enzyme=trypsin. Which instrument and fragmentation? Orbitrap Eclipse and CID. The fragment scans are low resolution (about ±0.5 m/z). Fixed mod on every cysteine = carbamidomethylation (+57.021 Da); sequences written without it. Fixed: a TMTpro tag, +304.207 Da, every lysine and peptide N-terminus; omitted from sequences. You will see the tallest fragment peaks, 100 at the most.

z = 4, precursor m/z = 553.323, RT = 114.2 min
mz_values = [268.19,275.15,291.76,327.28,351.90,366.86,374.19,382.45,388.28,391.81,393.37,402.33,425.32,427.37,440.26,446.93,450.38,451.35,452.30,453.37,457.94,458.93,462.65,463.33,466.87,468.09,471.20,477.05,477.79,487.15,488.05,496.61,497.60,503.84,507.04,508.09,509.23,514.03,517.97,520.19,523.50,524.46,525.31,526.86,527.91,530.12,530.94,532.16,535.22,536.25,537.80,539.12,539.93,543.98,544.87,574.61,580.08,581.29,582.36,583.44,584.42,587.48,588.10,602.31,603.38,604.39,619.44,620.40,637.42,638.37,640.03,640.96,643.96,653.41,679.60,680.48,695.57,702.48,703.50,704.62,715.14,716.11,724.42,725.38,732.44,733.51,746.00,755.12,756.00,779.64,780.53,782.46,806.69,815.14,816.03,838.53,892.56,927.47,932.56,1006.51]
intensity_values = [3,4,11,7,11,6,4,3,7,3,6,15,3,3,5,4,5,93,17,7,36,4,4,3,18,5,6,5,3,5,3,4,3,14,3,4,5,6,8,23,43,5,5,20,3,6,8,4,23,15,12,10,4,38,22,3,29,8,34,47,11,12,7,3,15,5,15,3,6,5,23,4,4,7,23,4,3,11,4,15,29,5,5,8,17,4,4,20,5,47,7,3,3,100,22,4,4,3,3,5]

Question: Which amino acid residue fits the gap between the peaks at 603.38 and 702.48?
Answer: Between the peaks lies a gap of 99.10, matching valine (V), for which the residue mass is 99.07.

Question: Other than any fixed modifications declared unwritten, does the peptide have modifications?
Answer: No reportable modification.

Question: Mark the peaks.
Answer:
291.76  y2^2+
451.35  y1
452.30  y1 isotope
523.50  b8^2+
526.86  y7^2+
580.08  b9^2+
582.36  y2
583.44  y8^2+
603.38  b4
604.39  b4 isotope
640.03  y9^2+
653.41  y3
679.60  b11^2+
702.48  b5
703.50  b5 isotope
704.62  y10^2+
715.14  b12^2+
755.12  y11^2+
779.64  b13^2+
782.46  y4
815.14  b14^2+
932.56  b7

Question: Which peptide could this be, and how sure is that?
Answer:
  VAGAVTELIQAAEAMK - firm

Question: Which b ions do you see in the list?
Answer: b4, b5, b7, b8, b9, b11, b12, b13 and b14.

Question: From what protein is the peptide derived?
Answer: Talin-2 (TLN2, Q9Y4G6), residues 2277 to 2292.